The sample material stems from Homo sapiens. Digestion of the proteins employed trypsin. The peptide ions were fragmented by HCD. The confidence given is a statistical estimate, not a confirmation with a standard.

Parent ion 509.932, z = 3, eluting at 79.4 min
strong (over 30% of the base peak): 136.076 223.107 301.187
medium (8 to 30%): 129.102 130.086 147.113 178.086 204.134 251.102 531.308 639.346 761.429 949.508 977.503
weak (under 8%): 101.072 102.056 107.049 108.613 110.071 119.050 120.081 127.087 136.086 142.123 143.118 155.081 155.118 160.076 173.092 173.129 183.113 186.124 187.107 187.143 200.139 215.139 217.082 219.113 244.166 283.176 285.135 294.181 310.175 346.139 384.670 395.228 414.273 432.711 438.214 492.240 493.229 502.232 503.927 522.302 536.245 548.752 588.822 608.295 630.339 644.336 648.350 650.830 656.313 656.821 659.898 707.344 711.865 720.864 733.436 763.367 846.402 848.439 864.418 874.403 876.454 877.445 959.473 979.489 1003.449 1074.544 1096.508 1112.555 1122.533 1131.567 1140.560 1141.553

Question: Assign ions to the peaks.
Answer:
mz,ion
147.113,y(1)
204.134,y(2)
301.187,y(3)
414.273,y(4)
531.308,y(10)^2
588.822,y(11)^2
639.346,y(12)^2
251.102,b(2)
129.102,y(1)-H2O
130.086,y(1)-NH3
186.124,y(2)-H2O
187.107,y(2)-NH3
283.176,y(3)-H2O
522.302,y(10)-H2O^2
630.339,y(12)-H2O^2
711.865,y(13)-H2O^2
384.670,b(6)-H2O^2
1096.508,b(10)-H2O
548.752,b(10)-H2O^2
223.107,a(2)
503.927,parent-H2O^3
127.087,int. PG-CO
155.081,int. PG
173.092,int. TA
217.082,int. TD
536.245,int. TDYR
136.076,Y immonium

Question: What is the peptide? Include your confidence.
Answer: SYTDYRVGTALPGK
Match probability: 99%

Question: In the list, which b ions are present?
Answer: b2.

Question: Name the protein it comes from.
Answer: 1,4-alpha-glucan-branching enzyme (GBE1, Q04446), residues 632 to 645.

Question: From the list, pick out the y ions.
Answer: y1, y2, y3, y4, y10, y11 and y12.